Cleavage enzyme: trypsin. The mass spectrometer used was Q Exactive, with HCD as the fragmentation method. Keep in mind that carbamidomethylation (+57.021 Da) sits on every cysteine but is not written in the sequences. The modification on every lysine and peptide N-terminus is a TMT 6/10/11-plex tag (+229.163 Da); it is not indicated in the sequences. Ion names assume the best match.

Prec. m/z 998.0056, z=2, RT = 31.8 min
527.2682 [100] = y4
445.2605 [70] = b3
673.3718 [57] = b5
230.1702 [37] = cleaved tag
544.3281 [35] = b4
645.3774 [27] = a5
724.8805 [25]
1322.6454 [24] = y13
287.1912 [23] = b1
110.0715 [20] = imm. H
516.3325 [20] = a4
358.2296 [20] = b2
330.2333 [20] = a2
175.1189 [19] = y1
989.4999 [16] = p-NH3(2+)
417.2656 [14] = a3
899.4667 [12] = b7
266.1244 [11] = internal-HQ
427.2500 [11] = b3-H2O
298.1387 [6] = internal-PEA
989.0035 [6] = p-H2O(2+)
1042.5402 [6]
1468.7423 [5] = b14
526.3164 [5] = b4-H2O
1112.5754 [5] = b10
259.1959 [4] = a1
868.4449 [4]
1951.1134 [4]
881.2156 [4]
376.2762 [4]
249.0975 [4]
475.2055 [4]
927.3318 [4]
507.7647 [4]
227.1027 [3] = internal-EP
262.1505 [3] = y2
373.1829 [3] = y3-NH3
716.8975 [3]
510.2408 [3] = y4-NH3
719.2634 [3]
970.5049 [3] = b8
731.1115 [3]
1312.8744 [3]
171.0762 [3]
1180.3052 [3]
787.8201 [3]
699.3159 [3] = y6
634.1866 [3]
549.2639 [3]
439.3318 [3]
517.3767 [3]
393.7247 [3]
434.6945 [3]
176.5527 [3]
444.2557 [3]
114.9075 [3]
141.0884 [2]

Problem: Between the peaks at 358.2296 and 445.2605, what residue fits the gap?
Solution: The step is 87.0309; serine (S) has residue mass 87.0320 and matches it.

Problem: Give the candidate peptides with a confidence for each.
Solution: GASVEPEAAAALGDHQSR - firm

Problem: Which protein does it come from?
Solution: Nebulin-related-anchoring protein (Nrap, Q80XB4), residues 1691 to 1708.

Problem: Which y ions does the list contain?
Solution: y1, y2, y4, y6 and y13.

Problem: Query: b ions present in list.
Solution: b1, b2, b3, b4, b5, b7, b8, b10 and b14.

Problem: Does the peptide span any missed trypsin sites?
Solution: Zero.